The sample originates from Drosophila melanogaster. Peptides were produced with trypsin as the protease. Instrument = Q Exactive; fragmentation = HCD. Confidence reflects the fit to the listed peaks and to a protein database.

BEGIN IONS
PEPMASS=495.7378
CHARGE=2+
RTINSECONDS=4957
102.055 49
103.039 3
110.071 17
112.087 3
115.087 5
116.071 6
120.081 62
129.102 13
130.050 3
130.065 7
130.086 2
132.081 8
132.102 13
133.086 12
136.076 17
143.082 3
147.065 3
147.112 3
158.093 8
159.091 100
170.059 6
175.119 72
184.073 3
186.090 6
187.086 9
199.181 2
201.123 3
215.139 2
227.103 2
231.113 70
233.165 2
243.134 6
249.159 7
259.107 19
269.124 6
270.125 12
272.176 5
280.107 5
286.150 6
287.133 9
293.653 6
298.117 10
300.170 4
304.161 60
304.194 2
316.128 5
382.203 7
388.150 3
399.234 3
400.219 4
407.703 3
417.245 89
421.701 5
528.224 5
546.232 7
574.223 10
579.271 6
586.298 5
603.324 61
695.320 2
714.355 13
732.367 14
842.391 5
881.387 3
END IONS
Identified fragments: y(1) (175.12) | y(2) (304.16) | y(3) (417.25) | y(4) (603.32) | y(5) (732.37) | b(2) (259.11) | b(3) (388.15) | y(1)-17 (158.09) | y(2)-18 (286.15) | y(2)-17 (287.13) | y(3)-18 (399.23) | y(3)-17 (400.22) | y(4)-17 (586.30) | y(4)-17^2+ (293.65) | y(5)-18 (714.36) | a(2) (231.11) | internal-LE-28 (215.14) | internal-LE (243.13) | internal-WL-28 (272.18) | internal-EW-18 (298.12) | internal-WL (300.17) | internal-EW (316.13) | immonium E (102.06) | immonium R-17 (112.09) | immonium F (120.08) | immonium W (159.09)
Top candidate: (-17.03)-QFEWLER (0.99)
Formula: C47H63N11O13
Theoretical neutral mass: 989.4607 Da
From protein: Purple acid phosphatase (Dmel\CG1637, Q9VZ58)
Organism: Drosophila melanogaster
Precursor neutral mass: 989.461 Da